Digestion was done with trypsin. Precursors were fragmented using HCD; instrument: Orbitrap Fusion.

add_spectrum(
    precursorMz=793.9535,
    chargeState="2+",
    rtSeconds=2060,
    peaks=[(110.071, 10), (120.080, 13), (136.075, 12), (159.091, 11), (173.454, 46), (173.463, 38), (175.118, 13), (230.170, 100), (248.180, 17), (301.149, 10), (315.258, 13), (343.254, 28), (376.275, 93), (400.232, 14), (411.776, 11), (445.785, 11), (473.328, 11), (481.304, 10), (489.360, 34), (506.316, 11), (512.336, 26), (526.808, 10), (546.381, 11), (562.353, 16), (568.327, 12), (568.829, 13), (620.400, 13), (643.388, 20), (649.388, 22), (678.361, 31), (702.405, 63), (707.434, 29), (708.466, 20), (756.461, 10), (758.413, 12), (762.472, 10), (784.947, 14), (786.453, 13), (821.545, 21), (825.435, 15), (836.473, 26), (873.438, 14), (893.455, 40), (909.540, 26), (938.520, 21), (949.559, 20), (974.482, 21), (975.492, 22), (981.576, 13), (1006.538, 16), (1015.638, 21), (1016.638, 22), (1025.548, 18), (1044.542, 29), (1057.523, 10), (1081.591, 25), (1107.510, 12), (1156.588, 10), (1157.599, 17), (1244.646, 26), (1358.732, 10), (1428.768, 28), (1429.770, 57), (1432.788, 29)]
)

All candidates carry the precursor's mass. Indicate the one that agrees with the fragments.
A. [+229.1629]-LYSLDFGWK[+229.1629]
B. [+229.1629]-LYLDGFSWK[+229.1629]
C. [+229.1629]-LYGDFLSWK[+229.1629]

Option C.

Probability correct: 99%
Annotated peaks:
376.28  y1
562.35  y2
649.39  y3
762.47  y4
909.54  y5
1081.59  y7
1244.65  y8
343.25  b1
506.32  b2
678.36  b4
825.44  b5
938.52  b6
1025.55  b7
315.26  a1
784.95  precursor-H2O^2
120.08  imm(F)
136.08  imm(Y)
159.09  imm(W)
230.17  intact tag